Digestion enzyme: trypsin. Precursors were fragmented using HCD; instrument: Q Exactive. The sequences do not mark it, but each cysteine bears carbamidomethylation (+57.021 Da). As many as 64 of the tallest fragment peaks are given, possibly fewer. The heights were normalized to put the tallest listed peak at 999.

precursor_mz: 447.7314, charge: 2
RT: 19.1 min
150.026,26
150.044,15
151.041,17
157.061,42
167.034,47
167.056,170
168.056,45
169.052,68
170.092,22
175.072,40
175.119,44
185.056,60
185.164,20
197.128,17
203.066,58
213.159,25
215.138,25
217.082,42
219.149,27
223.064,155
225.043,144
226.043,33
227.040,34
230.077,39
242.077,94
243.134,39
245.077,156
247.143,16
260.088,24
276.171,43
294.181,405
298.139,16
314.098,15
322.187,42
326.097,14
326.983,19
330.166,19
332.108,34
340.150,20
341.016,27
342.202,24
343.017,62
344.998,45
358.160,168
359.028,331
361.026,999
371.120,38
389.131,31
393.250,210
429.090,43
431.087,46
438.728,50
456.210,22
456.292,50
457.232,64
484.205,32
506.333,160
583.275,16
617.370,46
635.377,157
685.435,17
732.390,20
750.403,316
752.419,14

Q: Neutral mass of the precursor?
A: It comes to 893.448 Da, via (m/z − 1.00728) × 2.

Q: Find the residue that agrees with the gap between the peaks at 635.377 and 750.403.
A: The spacing comes out at 115.026. That corresponds to aspartate (D), residue mass 115.027.

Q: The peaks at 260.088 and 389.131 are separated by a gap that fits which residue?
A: Measured gap 129.043 versus residue mass 129.043: a match to glutamate (E).

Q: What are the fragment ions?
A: 294.181 (y2), 393.250 (y3), 506.333 (y4), 635.377 (y5), 750.403 (y6), 260.088 (b3), 389.131 (b4), 276.171 (y2-H2O), 617.370 (y5-H2O), 732.390 (y6-H2O), 242.077 (b3-H2O), 371.120 (b4-H2O), 484.205 (b5-H2O), 583.275 (b6-H2O), 438.728 (prec-H2O++), 314.098 (SDE-H2O internal), 332.108 (SDE internal), 340.150 (DEI-H2O internal), 342.202 (EIV internal), 358.160 (DEI internal), 457.232 (DEIV internal)

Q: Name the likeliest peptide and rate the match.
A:
  GSDEIVFK, almost certain

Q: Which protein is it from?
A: Ribonuclease P protein subunit p25-like protein isoform X1 (LOC104247320, A0A1U7YQU3, Nicotiana sylvestris), residues 44 to 51; the same sequence is also encoded elsewhere (other genes: 1).

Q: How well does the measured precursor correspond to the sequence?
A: Theoretical m/z 447.7320; mass error -1.3 ppm.

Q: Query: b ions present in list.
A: b3 and b4.

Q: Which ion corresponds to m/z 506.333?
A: The annotation at m/z 506.333 is y4, which stands for the last 4 residues (IVFK), charge 1+.